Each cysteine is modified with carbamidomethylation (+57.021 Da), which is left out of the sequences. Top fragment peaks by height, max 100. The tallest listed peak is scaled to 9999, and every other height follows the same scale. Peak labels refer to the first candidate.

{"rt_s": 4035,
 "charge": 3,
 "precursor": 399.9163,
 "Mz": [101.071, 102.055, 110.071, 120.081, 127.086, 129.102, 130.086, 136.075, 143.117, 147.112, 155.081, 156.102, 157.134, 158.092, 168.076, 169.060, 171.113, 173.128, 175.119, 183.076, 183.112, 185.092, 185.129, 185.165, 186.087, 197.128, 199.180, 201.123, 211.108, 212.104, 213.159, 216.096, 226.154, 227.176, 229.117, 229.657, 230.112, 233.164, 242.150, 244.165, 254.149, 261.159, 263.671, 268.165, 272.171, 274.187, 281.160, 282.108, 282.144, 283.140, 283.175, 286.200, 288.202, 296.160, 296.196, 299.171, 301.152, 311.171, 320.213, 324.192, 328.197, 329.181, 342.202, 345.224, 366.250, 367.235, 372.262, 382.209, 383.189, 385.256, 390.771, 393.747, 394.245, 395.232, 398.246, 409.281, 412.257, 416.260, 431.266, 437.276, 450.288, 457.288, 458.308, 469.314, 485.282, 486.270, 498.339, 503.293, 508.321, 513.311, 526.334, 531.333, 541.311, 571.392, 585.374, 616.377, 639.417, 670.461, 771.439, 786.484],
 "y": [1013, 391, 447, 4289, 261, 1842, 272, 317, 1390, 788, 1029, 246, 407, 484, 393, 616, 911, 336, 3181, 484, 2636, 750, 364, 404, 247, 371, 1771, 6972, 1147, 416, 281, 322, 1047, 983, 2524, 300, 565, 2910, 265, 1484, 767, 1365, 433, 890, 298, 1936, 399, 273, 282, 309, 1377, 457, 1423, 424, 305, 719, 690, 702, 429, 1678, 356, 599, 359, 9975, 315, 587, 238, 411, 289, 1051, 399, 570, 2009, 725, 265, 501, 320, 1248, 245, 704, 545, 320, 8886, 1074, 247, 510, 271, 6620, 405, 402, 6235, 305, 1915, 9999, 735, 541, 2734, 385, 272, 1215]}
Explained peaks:
526.334	y5
120.081	F immonium
639.417	y6
394.245	prec-NH3+++
541.311	b5-H2O
129.102	y1-H2O
244.165	y2
283.175	int. GPK
786.484	y7
469.314	y4
226.154	y2-H2O
101.071	a1
268.165	int. IGP
147.112	y1
395.232	b4-NH3
299.171	b3
169.060	b2-NH3
393.747	y7++
450.288	y8++
158.092	a2
263.671	y5++
320.213	y6++
281.160	b3-H2O
168.076	b2-H2O
412.257	b4
282.144	b3-NH3
130.086	y1-NH3
186.087	b2
431.266	int. GIIF
372.262	y3
Ranked matches:
1. QGIIFIGPKPK [0.99]
Modifications: none | Formula: C58H96N14O13 | Mass error: -0.9 ppm | Intensity explained: 28% | Bond coverage: 9 of 10 | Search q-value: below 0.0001 | Precursor neutral mass: 1196.727 Da | Order not fixed by the main ion series: Q1-G2

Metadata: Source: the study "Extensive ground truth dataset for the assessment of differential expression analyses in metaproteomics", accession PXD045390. Protease for the digest: trypsin. The fragmentation method was HCD, and the measurements were made on Orbitrap Exploris 480.